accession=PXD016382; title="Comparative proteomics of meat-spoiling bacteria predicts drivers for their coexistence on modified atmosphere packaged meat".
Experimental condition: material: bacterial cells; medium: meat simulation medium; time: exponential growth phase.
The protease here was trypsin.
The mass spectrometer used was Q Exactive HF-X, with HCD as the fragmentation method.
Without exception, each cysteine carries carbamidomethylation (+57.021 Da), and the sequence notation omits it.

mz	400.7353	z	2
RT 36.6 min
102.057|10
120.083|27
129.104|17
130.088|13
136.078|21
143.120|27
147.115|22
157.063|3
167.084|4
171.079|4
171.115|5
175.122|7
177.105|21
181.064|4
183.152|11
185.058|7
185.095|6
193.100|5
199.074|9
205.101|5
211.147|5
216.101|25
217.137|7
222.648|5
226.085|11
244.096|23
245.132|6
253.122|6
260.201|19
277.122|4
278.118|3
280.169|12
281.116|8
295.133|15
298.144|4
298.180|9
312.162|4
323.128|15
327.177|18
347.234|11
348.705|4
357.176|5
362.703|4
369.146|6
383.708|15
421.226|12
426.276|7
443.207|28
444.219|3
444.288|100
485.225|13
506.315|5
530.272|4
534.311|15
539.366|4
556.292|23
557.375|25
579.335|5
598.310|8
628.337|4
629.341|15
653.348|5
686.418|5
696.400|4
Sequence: NELPSIK, 0.99
Molecular formula: C35H61N9O12
Calculated mass: 799.4440 Da
Precursor error: +15.1 ppm
Explained intensity: 42%
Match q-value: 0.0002
Measured neutral mass: 799.456 Da
Fragment matches: 102.057: Imm-E | 129.104: y1-H2O | 130.088: y1-NH3 | 147.115: y1 | 216.101: a2 | 222.648: y4++ | 226.085: b2-H2O | 244.096: b2 | 260.201: y2 | 280.169: LPS-H2O internal | 298.180: LPS internal | 347.234: y3 | 426.276: y4-H2O | 444.288: y4 | 539.366: y5-H2O | 557.375: y5 | 686.418: y6